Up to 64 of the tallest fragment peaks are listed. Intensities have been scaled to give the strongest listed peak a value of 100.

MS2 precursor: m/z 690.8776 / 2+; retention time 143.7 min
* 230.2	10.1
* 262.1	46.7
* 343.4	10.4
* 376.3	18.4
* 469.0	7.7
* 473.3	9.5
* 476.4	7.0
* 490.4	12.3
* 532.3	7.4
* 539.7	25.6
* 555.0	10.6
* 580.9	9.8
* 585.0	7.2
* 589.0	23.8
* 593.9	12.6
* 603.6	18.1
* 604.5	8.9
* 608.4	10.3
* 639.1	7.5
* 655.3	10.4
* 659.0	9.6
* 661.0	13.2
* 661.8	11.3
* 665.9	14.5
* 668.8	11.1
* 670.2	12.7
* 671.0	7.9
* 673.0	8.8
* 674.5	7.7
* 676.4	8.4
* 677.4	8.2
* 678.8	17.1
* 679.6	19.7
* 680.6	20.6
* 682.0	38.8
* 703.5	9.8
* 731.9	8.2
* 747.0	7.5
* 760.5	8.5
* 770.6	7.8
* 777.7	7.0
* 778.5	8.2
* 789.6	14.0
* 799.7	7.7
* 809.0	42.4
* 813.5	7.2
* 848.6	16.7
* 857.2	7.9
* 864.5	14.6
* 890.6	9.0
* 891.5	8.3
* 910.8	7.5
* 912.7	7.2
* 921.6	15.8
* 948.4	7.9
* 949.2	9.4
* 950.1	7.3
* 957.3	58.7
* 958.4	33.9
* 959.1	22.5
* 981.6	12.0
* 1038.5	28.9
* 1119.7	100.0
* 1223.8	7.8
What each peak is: 262.1: y2; 778.5: y6; 1038.5: y8; 343.4: b1; 490.4: b2; 603.6: b3; 789.6: b4; 1119.7: b7; 682.0: precursor-H2O^2; 604.5: b3 M+1
Possible sequences:
1) [TMT6plex]-IFLWNTDSR (0.99)
Formula: C61[13C]4H98N15[15N]O17 | Calculated mass: 1379.7400 Da | Explained intensity: 29% | Bond coverage: 5 of 8 | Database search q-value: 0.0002 | Neutral mass: 1379.741 Da

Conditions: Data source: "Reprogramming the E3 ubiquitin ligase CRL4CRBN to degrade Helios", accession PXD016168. The specimen is from Homo sapiens. Conditions of this sample: run type: fraction series; strain: Jurkat; material: cells; health: T-cell acute lymphoblastic leukemia cell line; time: 4 hours; tmt channels: vehicle (DMSO) x3, ALV1 1 µM, ALV2 1 µM; fraction: 11. Protease for the digest: trypsin. Precursors were fragmented using CID; instrument: Orbitrap Fusion Lumos. The fragment scans are low resolution (about ±0.5 m/z).